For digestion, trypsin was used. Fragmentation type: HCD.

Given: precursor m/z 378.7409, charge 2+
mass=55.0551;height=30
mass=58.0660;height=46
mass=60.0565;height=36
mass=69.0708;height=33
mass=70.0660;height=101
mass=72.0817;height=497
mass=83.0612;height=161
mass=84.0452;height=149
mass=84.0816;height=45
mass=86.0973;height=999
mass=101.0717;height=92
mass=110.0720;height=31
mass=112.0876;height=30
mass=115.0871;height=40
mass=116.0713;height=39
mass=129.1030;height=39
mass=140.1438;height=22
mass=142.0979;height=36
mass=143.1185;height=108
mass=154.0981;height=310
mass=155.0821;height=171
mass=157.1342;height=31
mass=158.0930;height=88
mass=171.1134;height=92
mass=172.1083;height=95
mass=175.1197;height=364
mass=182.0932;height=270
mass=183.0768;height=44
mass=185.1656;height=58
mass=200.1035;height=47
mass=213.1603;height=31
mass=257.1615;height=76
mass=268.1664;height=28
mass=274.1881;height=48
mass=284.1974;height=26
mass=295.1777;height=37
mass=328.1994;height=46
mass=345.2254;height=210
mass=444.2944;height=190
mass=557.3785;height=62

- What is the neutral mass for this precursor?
  Neutral mass: 755.467 Da; formula: (m/z − 1.00728) × 2.

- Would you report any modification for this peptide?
  Nope.

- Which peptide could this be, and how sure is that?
  QAIVAVR, 99%

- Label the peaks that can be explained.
  86.0973	imm L/I
72.0817	imm V
175.1197	y1
182.0932	b2-H2O
345.2254	y3
444.2944	y4
84.0452	imm Q-NH3
143.1185	internal VA-CO
172.1083	a2
101.0717	a1
171.1134	internal VA
158.0930	y1-NH3
257.1615	y2-NH3
557.3785	y5
185.1656	internal IV-CO
274.1881	y2
200.1035	b2
328.1994	y3-NH3
183.0768	b2-NH3
295.1777	b3-H2O
213.1603	internal IV
112.0876	imm R-NH3
284.1974	internal AIV

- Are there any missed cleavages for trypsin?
  No.

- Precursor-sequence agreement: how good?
  A theoretical m/z of 378.7400 puts the error at +2.5 ppm.

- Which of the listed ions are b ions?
  b2.